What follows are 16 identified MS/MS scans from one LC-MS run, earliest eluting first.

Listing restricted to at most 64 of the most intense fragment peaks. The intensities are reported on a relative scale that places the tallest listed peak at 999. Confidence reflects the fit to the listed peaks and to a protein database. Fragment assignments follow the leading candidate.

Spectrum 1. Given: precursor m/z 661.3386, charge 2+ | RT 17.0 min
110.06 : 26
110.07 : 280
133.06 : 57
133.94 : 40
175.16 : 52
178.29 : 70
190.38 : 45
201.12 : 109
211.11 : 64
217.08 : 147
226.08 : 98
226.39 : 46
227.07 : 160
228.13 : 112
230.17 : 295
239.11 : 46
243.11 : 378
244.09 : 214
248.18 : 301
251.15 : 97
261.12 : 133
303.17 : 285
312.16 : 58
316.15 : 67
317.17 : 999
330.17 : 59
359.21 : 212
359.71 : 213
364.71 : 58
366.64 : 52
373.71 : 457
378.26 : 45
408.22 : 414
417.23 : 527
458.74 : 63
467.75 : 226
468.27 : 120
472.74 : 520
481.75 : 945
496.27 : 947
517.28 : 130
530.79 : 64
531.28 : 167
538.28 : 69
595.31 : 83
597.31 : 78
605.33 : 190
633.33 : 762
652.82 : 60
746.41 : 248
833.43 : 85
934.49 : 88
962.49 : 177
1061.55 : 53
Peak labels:
y1 133.06
y2 261.12
b1 359.21
b2 496.27
b3 633.33
b4 746.41
b4(2+) 373.71
b5(2+) 417.23
b6 962.49
b6(2+) 481.75
b7 1061.55
b7(2+) 531.28
b8(2+) 595.31
y2-H2O 243.11
y2-NH3 244.09
b4-H2O(2+) 364.71
b5-H2O(2+) 408.22
b6-H2O(2+) 472.74
a2 468.27
a3 605.33
a6 934.49
int LS 201.12
int SE 217.08
int VQ 228.13
int HL 251.15
int LSE-H2O 312.16
int SEV 316.15
int LSE 330.17
imm H 110.07
whole tag 230.17
Peptide: [TMT6plex]-EHHLSEVQN
Certainty: very high
Molecular formula: C53[13C]4H89N16[15N]O19
Calculated mass: 1320.6625 Da
Share of listed intensity explained: 71%

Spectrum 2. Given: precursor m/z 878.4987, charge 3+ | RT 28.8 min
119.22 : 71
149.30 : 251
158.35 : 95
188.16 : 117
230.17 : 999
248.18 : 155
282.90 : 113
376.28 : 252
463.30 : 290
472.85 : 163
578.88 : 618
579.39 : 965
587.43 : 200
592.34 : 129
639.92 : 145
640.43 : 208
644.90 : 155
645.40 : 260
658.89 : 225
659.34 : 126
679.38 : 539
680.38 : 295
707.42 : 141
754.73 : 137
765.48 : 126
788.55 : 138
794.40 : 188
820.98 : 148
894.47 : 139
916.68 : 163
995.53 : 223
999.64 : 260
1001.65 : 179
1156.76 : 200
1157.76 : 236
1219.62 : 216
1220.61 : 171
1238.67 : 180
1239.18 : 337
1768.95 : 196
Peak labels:
y1 376.28
y2 463.30
y3 592.34
y4 679.38
y5 794.40
y9 1219.62
b1 587.43
b2(2+) 472.85
b4 1156.76
b4(2+) 578.88
b5(2+) 658.89
b6(2+) 707.42
a2 916.68
whole tag 230.17
b4(2+) iso1 579.39
b4 iso1 1157.76
Peptide: [TMT6plex]-K[TMT6plex]K[TMT6plex]PDC[Carbamidomethyl]PPQTVDSESK[TMT6plex] picked at isotope +1
Certainty: very high
Molecular formula: C103[13C]16H198N24[15N]4O35S
Calculated mass: 2631.4713 Da
Share of listed intensity explained: 57%

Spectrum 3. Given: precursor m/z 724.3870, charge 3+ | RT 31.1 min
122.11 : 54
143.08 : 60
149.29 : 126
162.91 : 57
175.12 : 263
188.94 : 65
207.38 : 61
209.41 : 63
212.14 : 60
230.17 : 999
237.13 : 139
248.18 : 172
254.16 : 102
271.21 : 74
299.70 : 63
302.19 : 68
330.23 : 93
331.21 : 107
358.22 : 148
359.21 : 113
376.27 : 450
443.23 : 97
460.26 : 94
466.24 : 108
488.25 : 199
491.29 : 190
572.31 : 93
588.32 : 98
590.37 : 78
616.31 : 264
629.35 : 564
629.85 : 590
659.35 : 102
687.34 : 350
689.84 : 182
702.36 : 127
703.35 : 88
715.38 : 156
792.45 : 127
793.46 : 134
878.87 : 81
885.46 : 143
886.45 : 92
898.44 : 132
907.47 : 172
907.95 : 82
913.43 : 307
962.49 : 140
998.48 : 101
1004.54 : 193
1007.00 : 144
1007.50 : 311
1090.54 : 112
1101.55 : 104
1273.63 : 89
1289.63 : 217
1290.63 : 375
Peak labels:
y1 376.27
y2 491.29
y3 590.37
y5 792.45
y6 907.47
y7 1004.54
y9(2+) 629.35
b1 359.21
b2 488.25
b3 616.31
b4 687.34
b6 913.43
b10(2+) 689.84
y8-NH3(2+) 572.31
a1 331.21
a2 460.26
a3 588.32
a4 659.35
int PRPD 466.24
whole tag 230.17
y9(2+) iso1 629.85
y5 iso1 793.46
Peptide: [TMT6plex]-EEQAPEPRPDTTVDK[TMT6plex] picked at isotope +1
Certainty: very high
Molecular formula: C87[13C]8H154N22[15N]2O33
Calculated mass: 2169.1319 Da
Share of listed intensity explained: 56%

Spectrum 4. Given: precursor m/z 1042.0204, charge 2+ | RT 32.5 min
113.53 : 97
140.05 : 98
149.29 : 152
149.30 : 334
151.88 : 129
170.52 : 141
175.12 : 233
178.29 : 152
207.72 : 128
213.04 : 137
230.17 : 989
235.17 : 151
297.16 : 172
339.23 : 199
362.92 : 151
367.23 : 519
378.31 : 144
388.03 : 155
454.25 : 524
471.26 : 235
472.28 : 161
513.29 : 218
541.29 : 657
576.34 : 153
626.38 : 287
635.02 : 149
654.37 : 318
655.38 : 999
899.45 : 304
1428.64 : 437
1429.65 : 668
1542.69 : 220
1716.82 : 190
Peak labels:
y1 175.12
y4 471.26
y6 655.38
y8 899.45
y13 1428.64
b1 367.23
b3 541.29
b4 654.37
a1 339.23
a3 513.29
whole tag 230.17
y13 iso1 1429.65
Peptide: [TMT6plex]-HSSLPTESDEDIAPAQR picked at isotope +1
Certainty: high
Molecular formula: C84[13C]4H141N24[15N]O33
Calculated mass: 2081.0228 Da
Share of listed intensity explained: 60%

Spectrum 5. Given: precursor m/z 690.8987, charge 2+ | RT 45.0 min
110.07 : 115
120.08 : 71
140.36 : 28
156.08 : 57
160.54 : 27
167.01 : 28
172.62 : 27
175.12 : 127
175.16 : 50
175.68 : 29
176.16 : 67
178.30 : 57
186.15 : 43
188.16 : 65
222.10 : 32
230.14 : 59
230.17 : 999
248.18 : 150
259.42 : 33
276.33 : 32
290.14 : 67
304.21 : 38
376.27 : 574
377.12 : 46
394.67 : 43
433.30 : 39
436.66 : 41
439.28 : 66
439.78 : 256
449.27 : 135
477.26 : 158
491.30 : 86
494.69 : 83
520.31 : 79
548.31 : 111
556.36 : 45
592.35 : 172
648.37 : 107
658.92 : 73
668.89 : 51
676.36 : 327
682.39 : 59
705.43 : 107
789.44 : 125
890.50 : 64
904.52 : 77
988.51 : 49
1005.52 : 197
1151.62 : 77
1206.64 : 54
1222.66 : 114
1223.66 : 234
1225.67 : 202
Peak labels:
y1 376.27
y2 491.30
y3 592.35
y4 705.43
y6 904.52
b2 477.26
b3 548.31
b4 676.36
b5 789.44
b6 890.50
b7 1005.52
a2 449.27
a3 520.31
a4 648.37
parent-NH3(2+) 682.39
whole tag 230.17
Peptide: [TMT6plex]-GW[Trp->Kynurenin]AQLTDK[TMT6plex]
Certainty: high
Molecular formula: C56[13C]8H103N13[15N]2O18
Calculated mass: 1379.7815 Da
Share of listed intensity explained: 56%

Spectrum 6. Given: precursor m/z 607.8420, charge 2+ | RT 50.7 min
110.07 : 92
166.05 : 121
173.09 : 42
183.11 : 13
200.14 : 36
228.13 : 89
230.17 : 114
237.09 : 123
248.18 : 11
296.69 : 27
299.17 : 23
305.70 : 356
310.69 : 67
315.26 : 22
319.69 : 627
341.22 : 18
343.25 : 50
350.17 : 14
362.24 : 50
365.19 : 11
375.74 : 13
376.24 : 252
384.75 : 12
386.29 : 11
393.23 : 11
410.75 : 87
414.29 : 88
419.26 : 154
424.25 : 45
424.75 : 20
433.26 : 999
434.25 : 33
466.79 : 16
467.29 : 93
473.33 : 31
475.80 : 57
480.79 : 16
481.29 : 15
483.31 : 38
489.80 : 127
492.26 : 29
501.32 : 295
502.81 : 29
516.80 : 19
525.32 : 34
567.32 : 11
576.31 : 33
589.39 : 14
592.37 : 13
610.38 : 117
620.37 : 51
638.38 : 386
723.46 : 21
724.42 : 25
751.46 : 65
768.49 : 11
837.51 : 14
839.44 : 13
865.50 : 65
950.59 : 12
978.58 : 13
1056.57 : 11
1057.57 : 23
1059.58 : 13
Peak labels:
y1 166.05
y2 237.09
y3 350.17
b1 343.25
b2 414.29
b3 501.32
b4 638.38
b4(2+) 319.69
b5 751.46
b5(2+) 376.24
b6 865.50
b6(2+) 433.26
b7(2+) 489.80
b8(2+) 525.32
y2-CH4SO 173.09
b3-H2O 483.31
b4-H2O 620.37
b4-H2O(2+) 310.69
b6-H2O(2+) 424.25
b6-NH3(2+) 424.75
b7-H2O(2+) 480.79
b7-NH3(2+) 481.29
b8-NH3(2+) 516.80
a1 315.26
a2 386.29
a3 473.33
a4 610.38
a5 723.46
a6 837.51
int LN-CO 200.14
int LN 228.13
int NLA 299.17
int LNL 341.22
int HLN 365.19
imm H 110.07
whole tag 230.17
Peptide: [TMT6plex]-LASHLNLAM[Oxidation]
Certainty: very high
Molecular formula: C50[13C]4H92N13[15N]O15S
Calculated mass: 1213.6692 Da
Share of listed intensity explained: 78%

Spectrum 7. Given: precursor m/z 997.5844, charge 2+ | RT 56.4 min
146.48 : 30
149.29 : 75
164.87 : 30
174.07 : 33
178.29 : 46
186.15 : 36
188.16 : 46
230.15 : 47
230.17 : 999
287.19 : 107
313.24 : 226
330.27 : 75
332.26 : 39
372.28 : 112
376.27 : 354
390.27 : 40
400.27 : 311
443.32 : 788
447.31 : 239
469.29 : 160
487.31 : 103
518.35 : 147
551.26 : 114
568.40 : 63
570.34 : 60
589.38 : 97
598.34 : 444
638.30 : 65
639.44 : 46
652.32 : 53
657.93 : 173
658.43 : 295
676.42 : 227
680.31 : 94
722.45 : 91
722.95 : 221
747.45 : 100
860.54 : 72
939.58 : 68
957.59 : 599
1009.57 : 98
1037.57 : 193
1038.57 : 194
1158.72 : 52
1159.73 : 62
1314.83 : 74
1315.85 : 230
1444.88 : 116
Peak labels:
y1 376.27
y2 447.31
y3 518.35
y4 589.38
y5 676.42
y6 747.45
y7 860.54
y8 957.59
y9(2+) 657.93
y10(2+) 722.45
b1 287.19
b2 400.27
b3 551.26
b4 680.31
b5 1037.57
y8-H2O 939.58
a2 372.28
a4 652.32
a5 1009.57
int K[TMT6plex]PL 568.40
int C[Trioxidation]EK[TMT6plex] 638.30
int K[TMT6plex]PLA 639.44
whole tag 230.17
b5 iso1 1038.57
Peptide: [TMT6plex]-GLC[Trioxidation]EK[TMT6plex]PLASAAAK[TMT6plex]
Certainty: high
Molecular formula: C78[13C]12H155N18[15N]3O26S
Calculated mass: 1993.1486 Da
Share of listed intensity explained: 58%

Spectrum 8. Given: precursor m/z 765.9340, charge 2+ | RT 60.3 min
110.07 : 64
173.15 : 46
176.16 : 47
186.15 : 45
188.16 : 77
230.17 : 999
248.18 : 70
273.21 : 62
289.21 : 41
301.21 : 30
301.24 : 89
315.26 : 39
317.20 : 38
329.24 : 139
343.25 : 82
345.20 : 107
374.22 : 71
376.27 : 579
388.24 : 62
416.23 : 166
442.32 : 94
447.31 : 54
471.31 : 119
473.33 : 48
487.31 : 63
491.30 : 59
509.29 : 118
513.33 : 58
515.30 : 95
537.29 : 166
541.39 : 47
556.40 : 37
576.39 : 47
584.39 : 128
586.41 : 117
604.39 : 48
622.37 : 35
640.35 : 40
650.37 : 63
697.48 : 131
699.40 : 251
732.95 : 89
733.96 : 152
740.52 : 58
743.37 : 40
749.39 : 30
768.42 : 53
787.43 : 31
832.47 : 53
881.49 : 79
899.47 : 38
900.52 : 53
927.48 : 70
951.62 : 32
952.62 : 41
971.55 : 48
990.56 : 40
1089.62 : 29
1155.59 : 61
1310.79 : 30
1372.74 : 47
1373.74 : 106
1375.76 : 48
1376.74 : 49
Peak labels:
y1 376.27
y2 491.30
y3 604.39
y5 881.49
b1 317.20
b2 374.22
b3 537.29
b4 650.37
b6 927.48
b8 1155.59
a1 289.21
a3 509.29
a4 622.37
whole tag 230.17
Peptide: [TMT6plex]-SGYINYLDK[TMT6plex]
Certainty: very high
Molecular formula: C65[13C]8H113N13[15N]2O20
Calculated mass: 1529.8495 Da
Share of listed intensity explained: 41%

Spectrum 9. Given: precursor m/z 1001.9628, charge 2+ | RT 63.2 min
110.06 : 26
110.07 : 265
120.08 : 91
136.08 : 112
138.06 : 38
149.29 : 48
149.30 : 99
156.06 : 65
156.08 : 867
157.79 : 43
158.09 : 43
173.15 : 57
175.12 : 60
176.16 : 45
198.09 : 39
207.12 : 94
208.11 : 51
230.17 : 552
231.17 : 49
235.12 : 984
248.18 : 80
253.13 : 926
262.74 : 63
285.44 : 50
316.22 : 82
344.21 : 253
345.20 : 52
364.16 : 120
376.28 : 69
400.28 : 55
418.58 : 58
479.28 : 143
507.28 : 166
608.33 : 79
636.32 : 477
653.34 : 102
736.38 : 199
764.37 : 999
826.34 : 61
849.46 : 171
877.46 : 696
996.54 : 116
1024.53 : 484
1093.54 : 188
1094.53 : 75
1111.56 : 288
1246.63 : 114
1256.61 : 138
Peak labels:
y1 156.08
y2 253.13
b1 344.21
b2 507.28
b3 636.32
b4 764.37
b5 877.46
b6 1024.53
b7 1111.56
y2-H2O 235.12
y3-NH3 364.16
b7-H2O 1093.54
b7-NH3 1094.53
b8-H2O 1256.61
a1 316.22
a2 479.28
a3 608.33
a4 736.38
a5 849.46
a6 996.54
imm H 110.07
imm F 120.08
imm Y 136.08
whole tag 230.17
Peptide: [TMT6plex]-NYEQLFSYM[Oxidation]NSQPH
Certainty: very high
Molecular formula: C86[13C]4H128N21[15N]O28S
Calculated mass: 2001.9094 Da
Share of listed intensity explained: 85%

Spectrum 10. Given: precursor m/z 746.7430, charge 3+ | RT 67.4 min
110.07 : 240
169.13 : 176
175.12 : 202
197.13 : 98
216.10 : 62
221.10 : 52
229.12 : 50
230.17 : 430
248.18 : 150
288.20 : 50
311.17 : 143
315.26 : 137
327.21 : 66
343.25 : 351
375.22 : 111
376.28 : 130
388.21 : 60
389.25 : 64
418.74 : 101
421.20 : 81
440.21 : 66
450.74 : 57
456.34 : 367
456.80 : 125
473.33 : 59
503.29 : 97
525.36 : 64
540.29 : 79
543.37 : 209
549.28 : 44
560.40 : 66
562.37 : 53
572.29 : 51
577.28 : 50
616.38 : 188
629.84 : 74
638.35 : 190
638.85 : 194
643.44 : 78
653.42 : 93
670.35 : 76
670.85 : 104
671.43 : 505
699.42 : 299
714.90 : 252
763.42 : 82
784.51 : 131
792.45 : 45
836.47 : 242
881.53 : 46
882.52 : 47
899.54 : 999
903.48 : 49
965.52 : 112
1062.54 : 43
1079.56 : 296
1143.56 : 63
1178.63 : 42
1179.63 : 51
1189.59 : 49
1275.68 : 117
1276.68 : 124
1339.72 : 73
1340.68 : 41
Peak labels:
y1 175.12
y2 288.20
y3 389.25
y4 503.29
y5 616.38
y6 763.42
y7(2+) 450.74
y9 1143.56
y9(2+) 572.29
y11(2+) 670.35
b1 343.25
b2 456.34
b3 543.37
b4 671.43
b5 784.51
b6 899.54
y6-CH4SO 699.42
y7-CH4SO 836.47
y7-CH4SO(2+) 418.74
y8-CH4SO 965.52
y9-CH4SO 1079.56
y9-CH4SO(2+) 540.29
y10-CH4SO 1178.63
y11-CH4SO 1275.68
y11-CH4SO(2+) 638.35
b3-H2O 525.36
b4-H2O 653.42
b6-H2O 881.53
b6-NH3 882.52
a1 315.26
a4 643.44
int PV-CO 169.13
int PV 197.13
int SQ 216.10
int LD 229.12
int PVN 311.17
int PVNE 440.21
int PVNEH 577.28
imm H 110.07
whole tag 230.17
y11-CH4SO(2+) iso1 638.85
y11(2+) iso1 670.85
y10-CH4SO iso1 1179.63
y11-CH4SO iso1 1276.68
Peptide: [TMT6plex]-IISQLDPVNEHM[Oxidation]LNTIR
Certainty: very high
Molecular formula: C94[13C]4H165N26[15N]O30S
Calculated mass: 2237.2041 Da
Share of listed intensity explained: 82%

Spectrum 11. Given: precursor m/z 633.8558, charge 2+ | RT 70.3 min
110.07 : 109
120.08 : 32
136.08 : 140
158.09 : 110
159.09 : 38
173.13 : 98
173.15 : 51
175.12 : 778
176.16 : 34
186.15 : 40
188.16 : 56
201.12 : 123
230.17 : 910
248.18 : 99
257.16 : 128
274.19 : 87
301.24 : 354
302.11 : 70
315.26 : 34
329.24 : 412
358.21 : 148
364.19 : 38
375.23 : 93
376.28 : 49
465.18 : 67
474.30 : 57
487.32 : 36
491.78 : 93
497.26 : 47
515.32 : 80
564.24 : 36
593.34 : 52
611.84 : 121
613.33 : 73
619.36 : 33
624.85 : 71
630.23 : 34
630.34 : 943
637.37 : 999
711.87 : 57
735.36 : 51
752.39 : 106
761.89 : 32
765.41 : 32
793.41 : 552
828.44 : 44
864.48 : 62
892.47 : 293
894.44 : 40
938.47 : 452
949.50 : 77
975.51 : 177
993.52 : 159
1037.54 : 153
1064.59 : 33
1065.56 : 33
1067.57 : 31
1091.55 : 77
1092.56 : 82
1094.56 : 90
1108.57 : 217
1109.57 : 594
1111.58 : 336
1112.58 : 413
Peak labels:
y1 175.12
y2 274.19
y3 375.23
y4 474.30
y5 637.37
y6 752.39
y7 938.47
b1 329.24
b2 515.32
b3 630.34
b4 793.41
b5 892.47
b6 993.52
y1-NH3 158.09
y2-NH3 257.16
y3-NH3 358.21
y5-H2O 619.36
y6-NH3 735.36
b6-H2O 975.51
a1 301.24
a2 487.32
a4 765.41
a5 864.48
parent-H2O(2+) 624.85
int VT-CO 173.13
int VT 201.12
int WD 302.11
int YVT 364.19
int WDY 465.18
int WDYV 564.24
imm Y 136.08
imm W 159.09
whole tag 230.17
Peptide: [TMT6plex]-VWDYVTVR
Certainty: very high
Molecular formula: C57[13C]4H92N13[15N]O15
Calculated mass: 1265.6971 Da
Share of listed intensity explained: 71%

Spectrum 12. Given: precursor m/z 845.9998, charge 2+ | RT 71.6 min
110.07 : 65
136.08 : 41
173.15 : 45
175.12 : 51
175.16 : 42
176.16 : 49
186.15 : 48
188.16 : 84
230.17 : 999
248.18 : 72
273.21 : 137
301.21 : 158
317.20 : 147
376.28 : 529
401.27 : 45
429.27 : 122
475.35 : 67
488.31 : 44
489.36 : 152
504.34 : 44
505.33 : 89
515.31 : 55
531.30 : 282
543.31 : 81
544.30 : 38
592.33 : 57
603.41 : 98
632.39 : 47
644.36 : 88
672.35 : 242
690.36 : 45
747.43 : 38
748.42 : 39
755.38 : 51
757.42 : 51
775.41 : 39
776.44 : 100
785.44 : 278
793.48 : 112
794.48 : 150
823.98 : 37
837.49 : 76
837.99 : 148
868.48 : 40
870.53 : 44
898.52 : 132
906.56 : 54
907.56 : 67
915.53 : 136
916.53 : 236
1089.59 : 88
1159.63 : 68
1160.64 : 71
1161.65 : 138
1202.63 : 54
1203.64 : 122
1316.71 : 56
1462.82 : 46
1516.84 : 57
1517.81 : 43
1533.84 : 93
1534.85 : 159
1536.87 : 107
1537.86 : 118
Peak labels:
y1 376.28
y2 489.36
y3 603.41
y4 793.48
y5 906.56
b1 301.21
b2 429.27
b3 543.31
b4 672.35
b5 785.44
b6 898.52
b8 1202.63
a1 273.21
a2 401.27
a3 515.31
a4 644.36
a6 870.53
parent-NH3(2+) 837.49
whole tag 230.17
parent-NH3(2+) iso1 837.99
Peptide: [TMT6plex]-AQNELIW[Trp->Kynurenin]NIK[TMT6plex]
Certainty: high
Molecular formula: C71[13C]8H129N17[15N]2O21
Calculated mass: 1689.9820 Da
Share of listed intensity explained: 51%

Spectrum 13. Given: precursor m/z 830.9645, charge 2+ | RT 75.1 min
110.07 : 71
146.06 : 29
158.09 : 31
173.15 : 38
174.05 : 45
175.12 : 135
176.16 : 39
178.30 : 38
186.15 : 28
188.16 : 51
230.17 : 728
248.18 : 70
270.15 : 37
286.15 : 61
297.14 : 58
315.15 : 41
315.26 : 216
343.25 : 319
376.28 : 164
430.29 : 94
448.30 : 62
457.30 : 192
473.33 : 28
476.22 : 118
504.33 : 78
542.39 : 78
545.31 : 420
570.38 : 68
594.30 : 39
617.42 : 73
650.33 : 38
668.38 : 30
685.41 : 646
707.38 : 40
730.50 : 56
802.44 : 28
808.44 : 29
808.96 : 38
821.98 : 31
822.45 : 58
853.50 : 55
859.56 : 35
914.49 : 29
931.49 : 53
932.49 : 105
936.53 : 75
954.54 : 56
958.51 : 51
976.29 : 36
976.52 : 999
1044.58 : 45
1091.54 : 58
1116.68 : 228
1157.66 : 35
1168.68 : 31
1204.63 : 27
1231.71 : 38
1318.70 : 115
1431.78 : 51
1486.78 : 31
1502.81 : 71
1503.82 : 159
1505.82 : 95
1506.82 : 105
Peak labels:
y1 175.12
y4 594.30
y5 707.38
y6 808.44
y8 976.52
y9 1091.54
y10 1204.63
b1 343.25
b2 457.30
b3 570.38
b4 685.41
b6 853.50
b7 954.54
b9 1168.68
y1-NH3 158.09
y2-NH3 286.15
y3-NH3 476.22
y8-H2O 958.51
b4-NH3 668.38
b7-H2O 936.53
a1 315.26
a3 542.39
parent-NH3(2+) 822.45
int PAT 270.15
whole tag 230.17
Peptide: [TMT6plex]-LNIDPATITW[Trp->Kynurenin]QR
Certainty: high
Molecular formula: C71[13C]4H122N19[15N]O22
Calculated mass: 1659.9147 Da
Share of listed intensity explained: 59%

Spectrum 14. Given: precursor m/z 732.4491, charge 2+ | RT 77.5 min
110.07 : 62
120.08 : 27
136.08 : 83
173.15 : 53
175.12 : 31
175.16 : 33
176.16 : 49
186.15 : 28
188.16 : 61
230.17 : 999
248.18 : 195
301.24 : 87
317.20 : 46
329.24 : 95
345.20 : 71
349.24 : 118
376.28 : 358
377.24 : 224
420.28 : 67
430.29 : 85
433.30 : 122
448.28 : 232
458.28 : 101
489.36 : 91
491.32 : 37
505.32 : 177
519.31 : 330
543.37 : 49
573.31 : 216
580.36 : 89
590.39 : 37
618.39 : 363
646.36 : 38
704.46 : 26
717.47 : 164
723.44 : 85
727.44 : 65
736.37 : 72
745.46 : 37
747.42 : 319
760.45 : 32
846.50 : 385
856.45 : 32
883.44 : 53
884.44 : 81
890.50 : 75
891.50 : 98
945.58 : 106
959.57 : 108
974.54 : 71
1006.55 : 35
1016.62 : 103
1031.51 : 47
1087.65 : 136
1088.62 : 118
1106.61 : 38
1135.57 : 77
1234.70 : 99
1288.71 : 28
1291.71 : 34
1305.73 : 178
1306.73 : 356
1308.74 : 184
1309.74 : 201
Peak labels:
y1 376.28
y2 505.32
y4 717.47
y6 945.58
y7 1016.62
y8 1087.65
b1 377.24
b2 448.28
b3 519.31
b5 747.42
b7 959.57
b8 1088.62
a1 349.24
a2 420.28
a3 491.32
parent-H2O(2+) 723.44
imm F 120.08
whole tag 230.17
Peptide: [TMT6plex]-FAAVEVLEK[TMT6plex]
Certainty: very high
Molecular formula: C63[13C]8H116N12[15N]2O18
Calculated mass: 1462.8801 Da
Share of listed intensity explained: 46%

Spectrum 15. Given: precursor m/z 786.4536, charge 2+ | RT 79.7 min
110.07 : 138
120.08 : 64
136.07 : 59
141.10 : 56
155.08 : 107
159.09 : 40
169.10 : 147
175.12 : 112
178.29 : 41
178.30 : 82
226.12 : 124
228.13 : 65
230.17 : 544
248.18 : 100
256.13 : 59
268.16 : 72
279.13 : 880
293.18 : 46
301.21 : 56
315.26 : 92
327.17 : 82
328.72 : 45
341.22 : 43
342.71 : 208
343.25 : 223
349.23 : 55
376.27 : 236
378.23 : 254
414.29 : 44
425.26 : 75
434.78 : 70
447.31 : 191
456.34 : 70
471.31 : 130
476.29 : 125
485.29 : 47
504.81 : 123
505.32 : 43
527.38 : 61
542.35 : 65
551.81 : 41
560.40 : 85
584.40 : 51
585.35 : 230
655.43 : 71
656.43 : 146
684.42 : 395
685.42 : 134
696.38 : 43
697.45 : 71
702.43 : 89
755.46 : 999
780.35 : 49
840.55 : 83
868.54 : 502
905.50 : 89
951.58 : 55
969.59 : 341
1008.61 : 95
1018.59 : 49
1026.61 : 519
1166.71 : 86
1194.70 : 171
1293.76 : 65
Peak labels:
y2 279.13
b1 343.25
b2 471.31
b3 585.35
b4 684.42
b5 755.46
b6 868.54
b7 969.59
b8 1026.61
b10 1194.70
b11 1293.76
b7-H2O 951.58
a1 315.26
a4 656.43
a6 840.55
a10 1166.71
int PA-CO 141.10
int GP 155.08
int PA 169.10
int GPA 226.12
int TGP 256.13
int PAV 268.16
int TGPA 327.17
imm Y 136.07
whole tag 230.17
Peptide: [TMT6plex]-LQNVAITGPAVPY
Certainty: very high
Molecular formula: C70[13C]4H119N16[15N]O20
Calculated mass: 1570.8922 Da
Share of listed intensity explained: 65%

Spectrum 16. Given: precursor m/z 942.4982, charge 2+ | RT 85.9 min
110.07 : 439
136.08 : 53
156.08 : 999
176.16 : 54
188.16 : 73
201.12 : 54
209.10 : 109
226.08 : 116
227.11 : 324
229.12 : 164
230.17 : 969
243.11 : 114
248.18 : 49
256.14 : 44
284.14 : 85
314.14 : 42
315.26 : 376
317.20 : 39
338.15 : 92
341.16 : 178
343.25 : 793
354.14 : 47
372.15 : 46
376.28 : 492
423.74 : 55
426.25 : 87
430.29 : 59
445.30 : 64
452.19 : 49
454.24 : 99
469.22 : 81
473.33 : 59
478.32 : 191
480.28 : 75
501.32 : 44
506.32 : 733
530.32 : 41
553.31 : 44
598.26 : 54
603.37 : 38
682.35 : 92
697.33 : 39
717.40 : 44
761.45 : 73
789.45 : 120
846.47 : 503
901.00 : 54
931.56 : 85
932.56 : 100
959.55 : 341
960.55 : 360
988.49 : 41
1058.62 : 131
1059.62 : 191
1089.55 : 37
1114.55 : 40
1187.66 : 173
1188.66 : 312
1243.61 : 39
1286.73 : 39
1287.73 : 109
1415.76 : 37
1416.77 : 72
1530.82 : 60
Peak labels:
y1 156.08
y2 227.11
y4 469.22
y5 598.26
y6 697.33
b1 343.25
b2 506.32
b3 603.37
b4 789.45
b5 846.47
b6 959.55
b7 1058.62
b8 1187.66
b9 1286.73
b10 1415.76
y2-H2O 209.10
y3-NH3 338.15
y4-NH3 452.19
a1 315.26
a2 478.32
a4 761.45
a6 931.56
int VE-CO 201.12
int VE 229.12
int NQ 243.11
int PW-CO 256.14
int PW 284.14
int NQA 314.14
int PWG 341.16
int ENQ-H2O 354.14
int ENQ 372.15
int PWGI 454.24
int PWGIV 553.31
int PWGIVE 682.35
imm H 110.07
imm Y 136.08
whole tag 230.17
a6 iso1 932.56
b6 iso1 960.55
Peptide: [TMT6plex]-LYPWGIVEVENQAH
Certainty: very high
Molecular formula: C85[13C]4H131N20[15N]O24
Calculated mass: 1882.9780 Da
Share of listed intensity explained: 78%

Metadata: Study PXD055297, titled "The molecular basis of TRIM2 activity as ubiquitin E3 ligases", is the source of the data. The study's record names Homo sapiens and Mus musculus. The sample: method: TMT isobaric labelling, high pH reversed-phase fractionation, nanoLC-MS/MS DDA; fraction: fraction 3. The digest was prepared with trypsin. Fragmentation was done with HCD.